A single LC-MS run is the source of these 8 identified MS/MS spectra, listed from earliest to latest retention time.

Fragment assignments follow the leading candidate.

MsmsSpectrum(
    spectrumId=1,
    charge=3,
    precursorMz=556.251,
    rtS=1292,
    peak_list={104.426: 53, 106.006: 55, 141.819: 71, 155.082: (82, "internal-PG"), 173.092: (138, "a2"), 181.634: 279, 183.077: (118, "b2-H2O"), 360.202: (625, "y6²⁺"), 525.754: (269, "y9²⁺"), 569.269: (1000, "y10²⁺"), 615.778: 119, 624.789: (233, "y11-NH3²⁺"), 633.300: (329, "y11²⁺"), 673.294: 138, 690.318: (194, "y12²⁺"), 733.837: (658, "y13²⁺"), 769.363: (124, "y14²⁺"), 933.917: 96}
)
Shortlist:
- EASNQSSEDSRFPGR (0.99)
Chemical formula: C66H103N23O28
Theoretical neutral mass: 1665.7343 Da
Intensity explained: 82%
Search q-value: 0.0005
Observed mass: 1665.731 Da

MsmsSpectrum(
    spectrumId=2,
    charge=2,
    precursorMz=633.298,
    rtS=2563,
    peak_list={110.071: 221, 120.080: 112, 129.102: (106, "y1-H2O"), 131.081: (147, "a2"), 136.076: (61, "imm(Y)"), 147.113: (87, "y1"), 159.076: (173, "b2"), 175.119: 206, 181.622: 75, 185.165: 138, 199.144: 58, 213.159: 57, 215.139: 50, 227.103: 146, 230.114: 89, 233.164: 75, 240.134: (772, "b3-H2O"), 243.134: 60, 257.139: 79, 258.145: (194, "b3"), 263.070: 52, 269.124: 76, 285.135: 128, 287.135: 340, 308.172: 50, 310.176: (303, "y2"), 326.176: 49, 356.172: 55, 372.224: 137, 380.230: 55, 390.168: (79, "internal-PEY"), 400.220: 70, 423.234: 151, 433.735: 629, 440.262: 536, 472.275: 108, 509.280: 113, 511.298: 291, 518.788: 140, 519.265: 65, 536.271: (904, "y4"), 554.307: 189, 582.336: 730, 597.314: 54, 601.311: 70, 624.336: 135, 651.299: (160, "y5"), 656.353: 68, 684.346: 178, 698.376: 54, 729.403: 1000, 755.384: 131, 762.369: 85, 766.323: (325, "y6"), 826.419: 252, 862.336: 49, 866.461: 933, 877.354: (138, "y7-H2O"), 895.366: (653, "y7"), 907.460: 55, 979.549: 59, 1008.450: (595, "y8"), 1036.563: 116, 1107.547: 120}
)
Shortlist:
- GTVLEDDPEYK (0.99)
Chemical formula: C55H84N12O22
Theoretical neutral mass: 1264.5823 Da
Intensity explained: 35%
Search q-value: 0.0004
Organism: Arabidopsis thaliana
Observed mass: 1264.581 Da

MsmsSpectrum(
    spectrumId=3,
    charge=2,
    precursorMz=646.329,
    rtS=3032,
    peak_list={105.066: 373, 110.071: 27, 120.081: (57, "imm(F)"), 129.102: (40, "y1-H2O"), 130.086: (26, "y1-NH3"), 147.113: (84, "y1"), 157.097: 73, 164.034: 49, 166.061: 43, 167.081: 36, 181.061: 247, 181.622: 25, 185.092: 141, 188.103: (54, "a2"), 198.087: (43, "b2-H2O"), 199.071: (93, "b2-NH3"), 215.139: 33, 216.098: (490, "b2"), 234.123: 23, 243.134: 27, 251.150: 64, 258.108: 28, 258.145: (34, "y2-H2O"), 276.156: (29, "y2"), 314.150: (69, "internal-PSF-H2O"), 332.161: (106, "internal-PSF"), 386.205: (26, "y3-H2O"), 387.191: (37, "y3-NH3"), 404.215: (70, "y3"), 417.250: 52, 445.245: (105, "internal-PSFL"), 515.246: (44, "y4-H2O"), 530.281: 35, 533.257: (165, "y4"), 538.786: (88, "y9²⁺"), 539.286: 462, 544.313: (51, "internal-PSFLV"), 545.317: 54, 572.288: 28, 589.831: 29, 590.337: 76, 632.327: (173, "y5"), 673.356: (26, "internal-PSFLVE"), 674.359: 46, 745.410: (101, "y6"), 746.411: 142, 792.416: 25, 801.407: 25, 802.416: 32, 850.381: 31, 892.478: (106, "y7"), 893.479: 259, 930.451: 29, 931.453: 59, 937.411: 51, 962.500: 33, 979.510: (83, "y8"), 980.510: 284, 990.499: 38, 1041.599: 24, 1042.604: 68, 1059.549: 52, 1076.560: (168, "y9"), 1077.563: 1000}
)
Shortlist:
- SQPSFLVEQEK (0.99)
Chemical formula: C57H90N14O20
Theoretical neutral mass: 1290.6456 Da
Intensity explained: 36%
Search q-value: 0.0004
Observed mass: 1290.643 Da

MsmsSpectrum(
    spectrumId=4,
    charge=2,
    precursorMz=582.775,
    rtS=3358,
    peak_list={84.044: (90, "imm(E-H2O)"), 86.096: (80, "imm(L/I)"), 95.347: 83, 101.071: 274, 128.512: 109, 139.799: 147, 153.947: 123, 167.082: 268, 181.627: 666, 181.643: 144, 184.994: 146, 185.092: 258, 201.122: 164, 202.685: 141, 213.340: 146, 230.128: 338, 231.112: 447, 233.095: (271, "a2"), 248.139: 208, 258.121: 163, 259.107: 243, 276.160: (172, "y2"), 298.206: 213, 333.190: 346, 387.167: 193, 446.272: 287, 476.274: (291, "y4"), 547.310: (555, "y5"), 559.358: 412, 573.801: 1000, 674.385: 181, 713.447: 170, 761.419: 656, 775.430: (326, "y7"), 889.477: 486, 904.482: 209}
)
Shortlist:
- EMEDIASLEK (0.90)
Chemical formula: C48H81N11O20S
Theoretical neutral mass: 1163.5380 Da
Intensity explained: 18%
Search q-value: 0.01
Observed mass: 1163.535 Da

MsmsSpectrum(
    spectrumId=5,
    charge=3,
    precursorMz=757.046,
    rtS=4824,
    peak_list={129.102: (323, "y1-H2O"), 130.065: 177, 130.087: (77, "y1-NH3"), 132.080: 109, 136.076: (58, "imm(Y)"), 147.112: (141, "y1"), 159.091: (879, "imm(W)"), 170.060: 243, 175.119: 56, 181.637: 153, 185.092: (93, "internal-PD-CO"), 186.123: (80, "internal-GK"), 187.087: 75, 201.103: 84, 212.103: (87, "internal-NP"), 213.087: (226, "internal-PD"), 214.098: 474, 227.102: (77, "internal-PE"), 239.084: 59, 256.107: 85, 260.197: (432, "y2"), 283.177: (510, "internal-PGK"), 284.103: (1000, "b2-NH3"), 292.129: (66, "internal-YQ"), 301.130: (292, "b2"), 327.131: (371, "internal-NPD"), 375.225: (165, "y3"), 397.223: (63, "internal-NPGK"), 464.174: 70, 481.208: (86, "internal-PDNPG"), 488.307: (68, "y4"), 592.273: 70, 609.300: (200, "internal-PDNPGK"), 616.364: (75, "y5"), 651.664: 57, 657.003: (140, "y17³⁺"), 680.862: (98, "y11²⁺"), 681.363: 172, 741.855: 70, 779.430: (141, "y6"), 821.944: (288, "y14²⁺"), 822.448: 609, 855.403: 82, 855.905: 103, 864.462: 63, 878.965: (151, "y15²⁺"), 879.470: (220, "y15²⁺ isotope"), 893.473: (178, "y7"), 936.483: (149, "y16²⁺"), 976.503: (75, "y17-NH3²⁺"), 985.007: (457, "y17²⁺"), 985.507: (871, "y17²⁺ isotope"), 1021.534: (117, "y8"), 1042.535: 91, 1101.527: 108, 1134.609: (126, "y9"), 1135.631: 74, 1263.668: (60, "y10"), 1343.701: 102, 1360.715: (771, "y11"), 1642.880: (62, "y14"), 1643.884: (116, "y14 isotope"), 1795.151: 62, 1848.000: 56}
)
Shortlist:
- WNPDNPGKPELQNYQIDLK (0.99)
Chemical formula: C102H153N27O32
Theoretical neutral mass: 2268.1175 Da
Intensity explained: 74%
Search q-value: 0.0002
Observed mass: 2268.116 Da

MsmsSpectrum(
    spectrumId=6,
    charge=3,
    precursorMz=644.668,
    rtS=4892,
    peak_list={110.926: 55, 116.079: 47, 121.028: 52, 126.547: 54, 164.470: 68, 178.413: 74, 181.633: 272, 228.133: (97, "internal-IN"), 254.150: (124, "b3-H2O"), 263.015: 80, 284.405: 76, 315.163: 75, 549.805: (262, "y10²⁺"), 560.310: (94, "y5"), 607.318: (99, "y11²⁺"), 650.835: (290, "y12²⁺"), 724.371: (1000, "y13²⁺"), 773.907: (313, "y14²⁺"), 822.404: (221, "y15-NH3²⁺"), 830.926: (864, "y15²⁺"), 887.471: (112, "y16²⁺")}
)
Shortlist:
- ASINVFSDGIRPDNALSR (0.90)
Chemical formula: C82H134N26O28
Theoretical neutral mass: 1930.9861 Da
Intensity explained: 80%
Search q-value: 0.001
Observed mass: 1930.982 Da

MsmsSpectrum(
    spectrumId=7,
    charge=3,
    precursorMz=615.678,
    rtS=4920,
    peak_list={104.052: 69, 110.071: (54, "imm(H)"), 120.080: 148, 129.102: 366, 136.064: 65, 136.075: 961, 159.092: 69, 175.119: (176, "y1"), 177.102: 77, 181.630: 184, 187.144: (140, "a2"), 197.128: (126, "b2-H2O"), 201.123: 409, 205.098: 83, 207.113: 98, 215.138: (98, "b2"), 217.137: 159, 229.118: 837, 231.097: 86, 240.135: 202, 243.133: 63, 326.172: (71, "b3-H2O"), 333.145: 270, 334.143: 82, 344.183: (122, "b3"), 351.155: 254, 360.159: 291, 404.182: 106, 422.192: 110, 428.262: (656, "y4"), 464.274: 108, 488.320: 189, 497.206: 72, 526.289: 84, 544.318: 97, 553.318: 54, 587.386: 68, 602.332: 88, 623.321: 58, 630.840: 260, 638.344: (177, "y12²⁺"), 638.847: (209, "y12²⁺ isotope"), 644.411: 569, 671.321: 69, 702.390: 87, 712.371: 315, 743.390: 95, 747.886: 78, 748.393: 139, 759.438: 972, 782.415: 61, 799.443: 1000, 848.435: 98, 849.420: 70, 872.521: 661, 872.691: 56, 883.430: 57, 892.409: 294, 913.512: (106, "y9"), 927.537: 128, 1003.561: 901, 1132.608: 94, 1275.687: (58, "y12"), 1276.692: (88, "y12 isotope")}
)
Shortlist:
- ITEIIPQHGISIDPGVR (0.90)
Chemical formula: C82H137N23O25
Theoretical neutral mass: 1844.0156 Da
Intensity explained: 15%
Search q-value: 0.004
Observed mass: 1844.012 Da
Apparently also in the isolation window: VEMLDGVTIVR, charge 2, m/z 616.34; its peaks: b2 229.118, b3 360.159, y4 488.320, y5 587.386, y6 644.411, y7 759.438, y8 872.521, y9 1003.561, y10 1132.608

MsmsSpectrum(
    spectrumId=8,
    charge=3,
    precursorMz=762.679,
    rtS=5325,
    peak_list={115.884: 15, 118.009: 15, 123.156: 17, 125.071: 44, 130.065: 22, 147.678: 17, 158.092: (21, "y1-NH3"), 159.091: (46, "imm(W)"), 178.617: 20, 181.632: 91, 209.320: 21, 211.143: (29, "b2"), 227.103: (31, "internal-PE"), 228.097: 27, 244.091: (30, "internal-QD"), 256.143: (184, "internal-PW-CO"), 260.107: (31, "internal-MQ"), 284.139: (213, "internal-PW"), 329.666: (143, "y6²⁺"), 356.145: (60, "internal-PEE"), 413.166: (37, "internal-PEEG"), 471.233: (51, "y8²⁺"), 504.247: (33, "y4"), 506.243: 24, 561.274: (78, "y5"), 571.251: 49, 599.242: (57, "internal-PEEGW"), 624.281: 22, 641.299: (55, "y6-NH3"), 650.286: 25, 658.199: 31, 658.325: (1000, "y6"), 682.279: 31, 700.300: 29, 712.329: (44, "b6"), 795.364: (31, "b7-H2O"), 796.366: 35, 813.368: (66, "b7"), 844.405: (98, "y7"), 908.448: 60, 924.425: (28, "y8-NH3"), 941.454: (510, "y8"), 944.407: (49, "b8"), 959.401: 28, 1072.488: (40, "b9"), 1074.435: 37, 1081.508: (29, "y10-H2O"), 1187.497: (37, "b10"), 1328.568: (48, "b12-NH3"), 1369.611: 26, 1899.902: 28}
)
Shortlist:
- IPEEGWTMQDGTPWPGNNTR (0.99)
Chemical formula: C99H144N28O33S
Theoretical neutral mass: 2285.0171 Da
Intensity explained: 81%
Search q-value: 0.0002
Observed mass: 2285.015 Da

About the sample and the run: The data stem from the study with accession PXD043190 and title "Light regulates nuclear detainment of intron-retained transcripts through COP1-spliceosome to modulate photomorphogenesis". Sample origin: Arabidopsis thaliana. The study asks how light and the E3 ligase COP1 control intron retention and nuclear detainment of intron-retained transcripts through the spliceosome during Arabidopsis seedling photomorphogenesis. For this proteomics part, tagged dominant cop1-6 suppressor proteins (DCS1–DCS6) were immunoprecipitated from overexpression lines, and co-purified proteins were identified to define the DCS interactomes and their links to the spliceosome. Conditions of this sample: genotype: DCS3 overexpression (HA tag); treatment: immunoprecipitation bait DCS3 (HA tag). Proteins were subjected to digestion with trypsin. Tandem mass spectra were obtained on Orbitrap Fusion by means of HCD fragmentation.